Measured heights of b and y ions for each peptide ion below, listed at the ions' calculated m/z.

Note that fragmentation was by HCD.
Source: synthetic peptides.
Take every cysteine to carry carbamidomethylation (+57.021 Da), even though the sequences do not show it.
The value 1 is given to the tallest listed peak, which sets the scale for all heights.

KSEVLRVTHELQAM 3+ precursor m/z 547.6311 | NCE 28
mz:150.058 ab:0.571 y_1
mz:173.092 ab:0.020 b_3++
mz:216.134 ab:0.020 b_2
mz:221.095 ab:0.469 y_2
mz:349.154 ab:0.071 y_3
mz:457.277 ab:0.010 b_8++
mz:462.238 ab:0.010 y_4
mz:525.806 ab:0.143 b_9++
mz:590.328 ab:0.459 b_10++
mz:646.870 ab:0.898 b_11++
mz:710.899 ab:1.000 b_12++
mz:713.380 ab:0.041 y_12++
mz:746.418 ab:0.510 b_13++
mz:756.896 ab:0.174 y_13++
mz:913.547 ab:0.010 b_8
mz:1050.605 ab:0.020 b_9

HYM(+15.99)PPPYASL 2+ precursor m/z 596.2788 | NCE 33
mz:110.071 ab:0.190 immonium H
mz:132.102 ab:0.440 y_1
mz:219.134 ab:1.000 y_2
mz:290.171 ab:0.040 y_3
mz:301.130 ab:0.100 b_2
mz:321.639 ab:0.940 b_5++
mz:370.165 ab:0.310 b_6++
mz:448.165 ab:0.540 b_3
mz:451.697 ab:0.030 b_7++
mz:545.218 ab:0.270 b_4
mz:550.287 ab:0.040 y_5
mz:642.270 ab:0.140 b_5
mz:647.340 ab:0.070 y_6
mz:744.393 ab:0.070 y_7
mz:902.387 ab:0.620 b_7
mz:973.424 ab:0.270 b_8

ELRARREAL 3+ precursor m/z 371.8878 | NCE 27
mz:132.102 ab:0.609 y_1
mz:203.139 ab:0.130 y_2
mz:313.690 ab:0.130 b_5++
mz:322.696 ab:0.087 y_5++
mz:358.214 ab:1.000 y_6++
mz:391.741 ab:0.348 b_6++
mz:399.235 ab:0.087 b_3
mz:436.265 ab:0.304 y_7++
mz:456.262 ab:0.087 b_7++
mz:470.272 ab:0.087 b_4
mz:488.283 ab:0.174 y_4
mz:491.781 ab:0.304 b_8++

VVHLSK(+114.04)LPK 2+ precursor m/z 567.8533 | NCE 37
mz:147.113 ab:0.350 y_1
mz:199.144 ab:0.070 b_2
mz:244.166 ab:1.000 y_2
mz:336.203 ab:0.750 b_3
mz:357.250 ab:0.180 y_3
mz:449.287 ab:0.130 b_4
mz:468.785 ab:0.930 y_7++
mz:518.319 ab:0.160 y_8++
mz:536.319 ab:0.080 b_5
mz:599.388 ab:0.050 y_4
mz:686.420 ab:0.770 y_5
mz:778.457 ab:0.100 b_6
mz:799.504 ab:0.680 y_6
mz:891.541 ab:0.100 b_7
mz:936.562 ab:0.240 y_7

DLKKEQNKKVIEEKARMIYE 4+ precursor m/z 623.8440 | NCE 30
mz:148.060 ab:1.000 y_1
mz:229.118 ab:0.111 b_2
mz:311.124 ab:0.519 y_2
mz:455.744 ab:0.111 y_7++
mz:485.284 ab:0.037 b_12+++
mz:492.777 ab:0.074 b_8++
mz:520.266 ab:0.259 y_8++
mz:556.825 ab:0.148 b_9++
mz:570.996 ab:0.111 b_14+++
mz:606.359 ab:0.111 b_10++
mz:614.351 ab:0.148 b_5
mz:646.709 ab:0.148 b_16+++
mz:662.901 ab:0.111 b_11++
mz:670.023 ab:0.037 y_16+++
mz:690.389 ab:0.259 b_17+++
mz:690.863 ab:0.037 y_11++
mz:711.349 ab:0.074 y_5
mz:712.721 ab:0.259 y_17+++
mz:727.422 ab:0.296 b_12++
mz:728.084 ab:0.593 b_18+++
mz:742.409 ab:0.074 b_6
mz:754.911 ab:0.185 y_12++
mz:755.419 ab:0.519 y_18+++
mz:782.438 ab:0.519 b_19+++
mz:791.944 ab:0.111 b_13++
mz:910.482 ab:0.074 y_7

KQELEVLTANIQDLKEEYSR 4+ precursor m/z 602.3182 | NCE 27
mz:175.119 ab:0.010 y_1
mz:314.669 ab:0.030 b_5++
mz:364.203 ab:0.030 b_6++
mz:386.203 ab:0.010 b_3
mz:406.201 ab:0.010 y_6++
mz:420.745 ab:0.030 b_7++
mz:425.214 ab:0.030 y_3
mz:462.743 ab:0.100 y_7++
mz:471.269 ab:0.080 b_8++
mz:499.287 ab:0.050 b_4
mz:520.256 ab:0.030 y_8++
mz:522.930 ab:0.050 y_13+++
mz:554.257 ab:0.040 y_4
mz:560.625 ab:0.040 y_14+++
mz:584.286 ab:0.160 y_9++
mz:620.351 ab:0.010 b_11++
mz:628.330 ab:0.310 b_5
mz:640.828 ab:0.130 y_10++
mz:683.299 ab:0.090 y_5
mz:697.849 ab:0.460 y_11++
mz:727.398 ab:0.610 b_6
mz:733.368 ab:0.510 y_12++
mz:783.892 ab:1.000 y_13++
mz:811.394 ab:0.030 y_6
mz:889.968 ab:0.030 y_15++
mz:924.479 ab:0.030 y_7
mz:941.530 ab:0.020 b_8
mz:1039.505 ab:0.030 y_8
mz:1126.610 ab:0.020 b_10
mz:1167.564 ab:0.040 y_9

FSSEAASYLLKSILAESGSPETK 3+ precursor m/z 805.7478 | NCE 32
mz:147.113 ab:0.138 y_1
mz:189.105 ab:0.108 y_3++
mz:235.108 ab:1.000 b_2
mz:322.140 ab:0.231 b_3
mz:451.182 ab:0.138 b_4
mz:474.256 ab:0.031 y_4
mz:522.219 ab:0.108 b_5
mz:593.257 ab:0.092 b_6
mz:599.311 ab:0.062 b_11++
mz:673.862 ab:0.185 y_13++
mz:680.289 ab:0.031 b_7
mz:705.341 ab:0.062 y_7
mz:730.404 ab:0.400 y_14++
mz:786.946 ab:0.261 y_15++
mz:843.352 ab:0.062 b_8
mz:868.477 ab:0.277 y_16++
mz:911.993 ab:0.584 y_17++
mz:947.512 ab:0.569 y_18++
mz:956.436 ab:0.092 b_9
mz:983.031 ab:0.569 y_19++
mz:1018.505 ab:0.062 y_10
mz:1047.552 ab:0.200 y_20++
mz:1069.520 ab:0.031 b_10
mz:1091.068 ab:0.461 y_21++
mz:1134.584 ab:0.215 y_22++
mz:1346.716 ab:0.938 y_13
mz:1459.800 ab:0.415 y_14
mz:1572.884 ab:0.169 y_15
mz:1735.948 ab:0.046 y_16
mz:1822.980 ab:0.031 y_17

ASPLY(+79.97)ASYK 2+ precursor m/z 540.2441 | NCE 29
mz:147.113 ab:0.020 y_1
mz:159.076 ab:0.040 b_2
mz:461.210 ab:1.000 y_7++
mz:468.245 ab:0.020 y_4
mz:504.726 ab:0.030 y_8++
mz:612.243 ab:0.010 b_5
mz:711.275 ab:0.100 y_5
mz:824.359 ab:0.090 y_6
mz:921.412 ab:0.130 y_7

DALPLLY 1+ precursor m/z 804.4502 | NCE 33
mz:182.081 ab:0.070 y_1
mz:187.071 ab:0.210 b_2
mz:295.165 ab:0.830 y_2
mz:300.155 ab:0.400 b_3
mz:397.208 ab:0.800 b_4
mz:408.249 ab:0.090 y_3
mz:505.302 ab:1.000 y_4
mz:510.292 ab:0.460 b_5
mz:618.386 ab:0.070 y_5
mz:623.376 ab:0.070 b_6

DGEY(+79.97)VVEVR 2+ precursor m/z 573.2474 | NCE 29
mz:173.056 ab:0.190 b_2
mz:175.119 ab:0.210 y_1
mz:274.187 ab:0.530 y_2
mz:302.098 ab:0.270 b_3
mz:403.230 ab:0.790 y_3
mz:487.223 ab:0.120 y_7++
mz:502.298 ab:0.910 y_4
mz:515.734 ab:0.170 y_8++
mz:545.128 ab:0.320 b_4
mz:601.367 ab:0.740 y_5
mz:644.196 ab:0.140 b_5
mz:743.265 ab:0.040 b_6
mz:844.396 ab:1.000 y_6
mz:872.307 ab:0.030 b_7
mz:973.439 ab:0.080 y_7

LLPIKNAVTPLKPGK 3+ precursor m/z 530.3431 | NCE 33
mz:147.113 ab:0.110 y_1
mz:204.134 ab:0.060 y_2
mz:227.175 ab:0.470 b_2
mz:301.187 ab:1.000 y_3
mz:320.213 ab:0.470 y_6++
mz:324.228 ab:0.020 b_3
mz:370.737 ab:0.170 y_7++
mz:429.282 ab:0.170 y_4
mz:512.811 ab:0.040 y_10++
mz:542.366 ab:0.100 y_5
mz:576.859 ab:0.390 y_11++
mz:633.401 ab:0.080 y_12++
mz:639.419 ab:0.930 y_6
mz:681.927 ab:0.970 y_13++
mz:738.469 ab:0.030 y_14++
mz:740.466 ab:0.460 y_7
mz:750.487 ab:0.090 b_7
mz:839.535 ab:0.110 y_8
mz:849.556 ab:0.030 b_8
mz:910.572 ab:0.080 y_9
mz:1024.615 ab:0.170 y_10
mz:1152.710 ab:0.050 y_11

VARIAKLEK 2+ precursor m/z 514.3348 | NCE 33
mz:147.113 ab:0.730 y_1
mz:171.113 ab:0.090 b_2
mz:276.155 ab:0.170 y_2
mz:327.214 ab:0.070 b_3
mz:376.761 ab:0.120 b_7++
mz:389.239 ab:0.090 y_3
mz:441.282 ab:0.270 b_8++
mz:464.801 ab:0.030 y_8++
mz:511.335 ab:0.160 b_5
mz:639.430 ab:0.440 b_6
mz:701.456 ab:0.040 y_6
mz:752.514 ab:0.270 b_7
mz:881.557 ab:1.000 b_8

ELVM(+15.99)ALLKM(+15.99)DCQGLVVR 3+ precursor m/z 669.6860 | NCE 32
mz:175.119 ab:0.385 y_1
mz:243.134 ab:0.795 b_2
mz:274.187 ab:0.231 y_2
mz:373.256 ab:0.359 y_3
mz:486.340 ab:0.154 y_4
mz:489.238 ab:0.051 b_4
mz:543.361 ab:0.846 y_5
mz:560.275 ab:0.077 b_5
mz:611.308 ab:0.744 y_10++
mz:667.850 ab:0.590 y_11++
mz:671.420 ab:0.487 y_6
mz:673.359 ab:0.051 b_6
mz:724.392 ab:0.461 y_12++
mz:759.910 ab:1.000 y_13++
mz:831.451 ab:0.461 y_7
mz:833.428 ab:1.000 y_14++
mz:882.962 ab:0.205 y_15++
mz:946.477 ab:0.513 y_8
mz:1093.513 ab:0.436 y_9
mz:1221.608 ab:0.154 y_10

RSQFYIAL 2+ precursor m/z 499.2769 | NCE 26
mz:132.102 ab:0.370 y_1
mz:203.139 ab:0.430 y_2
mz:316.223 ab:0.030 y_3
mz:341.669 ab:0.110 b_5++
mz:372.199 ab:0.030 b_3
mz:398.211 ab:0.060 b_6++
mz:433.730 ab:0.050 b_7++
mz:519.267 ab:0.270 b_4
mz:682.331 ab:0.680 b_5
mz:754.413 ab:0.170 y_6
mz:795.415 ab:1.000 b_6
mz:866.452 ab:0.470 b_7